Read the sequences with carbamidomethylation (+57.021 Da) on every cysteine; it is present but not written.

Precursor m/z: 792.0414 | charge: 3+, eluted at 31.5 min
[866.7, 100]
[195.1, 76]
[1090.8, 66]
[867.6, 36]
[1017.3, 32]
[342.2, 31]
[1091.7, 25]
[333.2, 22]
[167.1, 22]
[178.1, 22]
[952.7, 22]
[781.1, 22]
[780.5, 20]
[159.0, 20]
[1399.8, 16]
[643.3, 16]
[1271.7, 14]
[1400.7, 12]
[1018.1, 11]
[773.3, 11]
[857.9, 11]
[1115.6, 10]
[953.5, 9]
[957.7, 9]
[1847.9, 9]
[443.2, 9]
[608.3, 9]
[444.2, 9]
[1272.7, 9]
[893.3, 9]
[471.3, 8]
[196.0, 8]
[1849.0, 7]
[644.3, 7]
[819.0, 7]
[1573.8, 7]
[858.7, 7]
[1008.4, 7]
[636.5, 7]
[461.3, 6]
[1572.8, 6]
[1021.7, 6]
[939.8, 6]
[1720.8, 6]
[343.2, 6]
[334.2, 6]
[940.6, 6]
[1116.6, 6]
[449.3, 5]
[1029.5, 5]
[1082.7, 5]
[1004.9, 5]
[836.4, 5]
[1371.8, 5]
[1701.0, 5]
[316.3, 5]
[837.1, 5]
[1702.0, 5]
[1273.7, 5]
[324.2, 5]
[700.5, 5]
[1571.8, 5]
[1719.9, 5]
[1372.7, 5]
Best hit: GHFEGDPTVYRPEGELEQWK
Assignment confidence: 0.99
Other possibilities: -
Modifications: none
Molecular formula: C107H152N28O34
Precursor error: -0.1 ppm
Matched intensity: 64%
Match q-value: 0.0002
Residues whose order the peaks leave open: G5-D6, P7-V9, P12-E15, W19-K20
Peak identities:
[866.7, 100] = y14++
[195.1, 76] = b2+
[1090.8, 66] = y18++
[867.6, 36] = unknown
[1017.3, 32] = y17++
[342.2, 31] = b3+
[1091.7, 25] = unknown
[333.2, 22] = y2+
[167.1, 22] = a2+
[178.1, 22] = b2-NH3+
[952.7, 22] = y16++
[781.1, 22] = unknown
[780.5, 20] = unknown
[159.0, 20] = imm W
[1399.8, 16] = unknown
[643.3, 16] = b6+
[1271.7, 14] = y10+
[1400.7, 12] = unknown
[1018.1, 11] = unknown
[773.3, 11] = y19+++
[857.9, 11] = y14-NH3++ or y14-H2O++
[1115.6, 10] = y9+
[953.5, 9] = unknown
[957.7, 9] = b17++
[1847.9, 9] = unknown
[443.2, 9] = y3-H2O+ or a4+
[608.3, 9] = unknown
[444.2, 9] = unknown
[1272.7, 9] = y10+ M+1
[893.3, 9] = b16++
[471.3, 8] = b4+
[196.0, 8] = unknown
[1849.0, 7] = unknown
[644.3, 7] = b6+ M+1
[819.0, 7] = unknown
[1573.8, 7] = unknown
[858.7, 7] = unknown
[1008.4, 7] = unknown
[636.5, 7] = y10++
[461.3, 6] = y3+
[1572.8, 6] = unknown
[1021.7, 6] = b18++
[939.8, 6] = unknown
[1720.8, 6] = unknown
[343.2, 6] = unknown
[334.2, 6] = unknown
[940.6, 6] = b9+
[1116.6, 6] = y9+ M+1
[449.3, 5] = unknown
[1029.5, 5] = unknown
[1082.7, 5] = unknown
[1004.9, 5] = unknown
[836.4, 5] = b15++
[1371.8, 5] = unknown
[1701.0, 5] = unknown
[316.3, 5] = y2-NH3+
[837.1, 5] = unknown
[1702.0, 5] = unknown
[1273.7, 5] = unknown
[324.2, 5] = b3-H2O+
[700.5, 5] = unknown
[1571.8, 5] = unknown
[1719.9, 5] = unknown
[1372.7, 5] = unknown

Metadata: Sample details: organism: enrichment culture (Acetobacterium wieringae and Comamonas sp.); material: cells; medium: H2/bicarbonate minimal medium; treatment: isoprene; time: 10 days. The protease used was trypsin. Instrument = Orbitrap Fusion Lumos; fragmentation = HCD. Fragment masses are of low resolution, good to about 0.5 m/z.